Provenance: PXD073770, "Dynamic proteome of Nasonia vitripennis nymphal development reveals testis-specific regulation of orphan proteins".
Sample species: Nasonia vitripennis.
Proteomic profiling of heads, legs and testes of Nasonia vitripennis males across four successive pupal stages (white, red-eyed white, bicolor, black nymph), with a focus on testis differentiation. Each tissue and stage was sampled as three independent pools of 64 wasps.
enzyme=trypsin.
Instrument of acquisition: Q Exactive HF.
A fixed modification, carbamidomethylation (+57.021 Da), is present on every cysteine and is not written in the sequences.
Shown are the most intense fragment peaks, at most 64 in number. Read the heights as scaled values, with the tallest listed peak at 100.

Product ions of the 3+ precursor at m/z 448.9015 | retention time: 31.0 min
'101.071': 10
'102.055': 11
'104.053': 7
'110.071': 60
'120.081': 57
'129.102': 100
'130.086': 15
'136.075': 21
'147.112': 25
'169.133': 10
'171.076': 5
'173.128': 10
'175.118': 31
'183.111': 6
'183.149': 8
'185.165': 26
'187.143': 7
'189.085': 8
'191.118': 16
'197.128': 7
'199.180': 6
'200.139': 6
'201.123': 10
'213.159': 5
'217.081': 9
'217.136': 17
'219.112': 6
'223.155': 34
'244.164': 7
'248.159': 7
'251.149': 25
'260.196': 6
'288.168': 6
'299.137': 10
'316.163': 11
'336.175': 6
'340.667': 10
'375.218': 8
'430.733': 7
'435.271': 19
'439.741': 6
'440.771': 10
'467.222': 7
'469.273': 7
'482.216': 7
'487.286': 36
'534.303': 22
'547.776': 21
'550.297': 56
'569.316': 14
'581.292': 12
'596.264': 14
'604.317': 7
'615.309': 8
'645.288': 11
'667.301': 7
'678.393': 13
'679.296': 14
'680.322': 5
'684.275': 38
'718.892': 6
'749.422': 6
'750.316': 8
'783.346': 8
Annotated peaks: Imm-E (102.055), Imm-H (110.071), Imm-F (120.081), y1 (175.118), a2 (223.155), b2 (251.149), y6++ (375.218), y7-H2O++ (430.733), y3 (435.271), y7++ (439.741), b4 (467.222), y9++ (547.776), y4 (550.297), b5 (596.264), y10++ (604.317), b6 (667.301), y5 (678.393), y6 (749.422)
Top candidate: HISEEAKDFIR
Certainty: 99%
Modified residues: none; Elemental formula: C59H93N17O19; Backbone bonds with an ion: 8 of 10; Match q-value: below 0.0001; Neutral mass: 1343.683 Da; Order not fixed by the main ion series: S3-E4, F9-I10